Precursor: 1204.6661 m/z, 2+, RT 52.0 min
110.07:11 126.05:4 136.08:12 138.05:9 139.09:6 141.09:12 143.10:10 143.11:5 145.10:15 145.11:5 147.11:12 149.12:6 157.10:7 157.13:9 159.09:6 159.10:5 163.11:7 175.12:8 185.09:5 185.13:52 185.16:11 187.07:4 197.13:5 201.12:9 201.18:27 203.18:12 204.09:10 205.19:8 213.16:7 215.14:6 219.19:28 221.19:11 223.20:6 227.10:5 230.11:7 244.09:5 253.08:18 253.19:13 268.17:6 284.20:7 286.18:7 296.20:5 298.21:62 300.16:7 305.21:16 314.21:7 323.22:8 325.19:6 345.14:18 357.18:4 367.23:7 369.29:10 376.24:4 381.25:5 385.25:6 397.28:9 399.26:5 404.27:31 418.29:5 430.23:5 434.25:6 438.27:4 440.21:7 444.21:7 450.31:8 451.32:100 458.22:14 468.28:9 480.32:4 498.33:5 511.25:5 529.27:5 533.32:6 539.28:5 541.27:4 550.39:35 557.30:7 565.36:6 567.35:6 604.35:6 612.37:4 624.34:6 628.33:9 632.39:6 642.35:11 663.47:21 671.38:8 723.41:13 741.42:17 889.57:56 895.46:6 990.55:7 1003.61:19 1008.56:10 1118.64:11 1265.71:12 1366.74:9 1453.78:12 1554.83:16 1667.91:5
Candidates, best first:
1. LALVTGGEITSTFDNPELVK[iTRAQ8plex], 99%
Mods: an iTRAQ 8-plex tag on K20 | Precursor error: +1.0 ppm | Intensity explained: 50%
Labelled peaks:
451.32 → y1+
550.39 → y2+
663.47 → y3+
889.57 → y5+
1003.61 → y6+
1118.64 → y7+
1265.71 → y8+
1366.74 → y9+
1453.78 → y10+
1554.83 → y11+
1667.91 → y12+
185.13 → b2+
298.21 → b3+
397.28 → b4+
498.33 → b5+
612.37 → b7+
741.42 → b8+
480.32 → b5-H2O+
157.13 → a2+
369.29 → a4+
185.16 → internal-LV-CO
187.07 → internal-GE
197.13 → internal-IT-H2O
201.12 → internal-VT
213.16 → internal-LV
215.14 → internal-IT
227.10 → internal-PE
244.09 → internal-GGE
284.20 → internal-ALV
296.20 → internal-LVT-H2O
300.16 → internal-GEI
314.21 → internal-LVT
345.14 → internal-TGGE
357.18 → internal-GGEI

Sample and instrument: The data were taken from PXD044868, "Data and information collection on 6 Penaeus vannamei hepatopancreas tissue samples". The specimen is from Penaeus vannamei. The enzyme used for digestion was trypsin. For these measurements the instrument was Q Exactive HF.